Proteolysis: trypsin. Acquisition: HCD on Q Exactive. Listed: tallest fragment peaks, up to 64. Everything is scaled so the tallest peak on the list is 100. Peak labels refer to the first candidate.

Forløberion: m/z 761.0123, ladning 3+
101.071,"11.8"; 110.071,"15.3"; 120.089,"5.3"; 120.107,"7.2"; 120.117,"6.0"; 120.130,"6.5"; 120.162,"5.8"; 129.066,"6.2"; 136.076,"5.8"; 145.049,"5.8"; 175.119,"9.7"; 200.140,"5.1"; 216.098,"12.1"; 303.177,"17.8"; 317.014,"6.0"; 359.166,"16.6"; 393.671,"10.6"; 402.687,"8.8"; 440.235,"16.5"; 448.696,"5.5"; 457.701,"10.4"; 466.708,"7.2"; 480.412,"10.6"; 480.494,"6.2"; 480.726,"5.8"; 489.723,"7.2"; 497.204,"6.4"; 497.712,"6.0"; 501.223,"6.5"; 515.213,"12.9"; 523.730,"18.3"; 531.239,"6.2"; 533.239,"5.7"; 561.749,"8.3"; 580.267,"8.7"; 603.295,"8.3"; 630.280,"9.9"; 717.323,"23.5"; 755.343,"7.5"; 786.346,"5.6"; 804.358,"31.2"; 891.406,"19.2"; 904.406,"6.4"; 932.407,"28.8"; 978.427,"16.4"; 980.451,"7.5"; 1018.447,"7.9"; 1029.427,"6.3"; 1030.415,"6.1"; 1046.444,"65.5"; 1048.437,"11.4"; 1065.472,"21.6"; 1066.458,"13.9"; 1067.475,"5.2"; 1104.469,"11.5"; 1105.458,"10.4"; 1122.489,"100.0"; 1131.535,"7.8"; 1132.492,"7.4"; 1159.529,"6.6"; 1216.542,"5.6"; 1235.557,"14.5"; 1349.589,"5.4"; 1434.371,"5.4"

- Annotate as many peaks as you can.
  y10 1122.489, b10 1046.444, b8 804.358, b9 932.407, b7 717.323, y9 1065.472, y7 891.406, b10^2+ 523.730, y2 303.177, b3 359.166, y3 440.235, y8 978.427, Imm-H 110.071, y11 1235.557, b10-17^2+ 515.213, SQ internal 216.098, Imm-Q 101.071, y10-18 1104.469, y9-17 1048.437, b8-18^2+ 393.671, b9-18^2+ 457.701, y10-17 1105.458, b6 630.280, y1 175.119, y6^2+ 402.687, b11^2+ 580.267, y4 603.295, y10^2+ 561.749, a10 1018.447, a11 1131.535, prec-17^3+ 755.343, b9^2+ 466.708, y8^2+ 489.723, b11 1159.529, y17-18^2+ 904.406, b10-17 1029.427, Imm-Y 136.076, y8-18^2+ 480.726, y9^2+ 533.239, b12 1216.542, b8-18 786.346

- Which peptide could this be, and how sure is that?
    SDRPSSSSQNIGSSSSNYHQR | near certain, 99%

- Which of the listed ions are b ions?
  b3, b6, b7, b8, b9, b10, b11 and b12.

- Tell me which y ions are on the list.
  y1, y2, y3, y4, y6, y7, y8, y9, y10 and y11.

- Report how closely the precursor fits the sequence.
  Referenced to the computed m/z of 761.0111, the error is +1.6 ppm.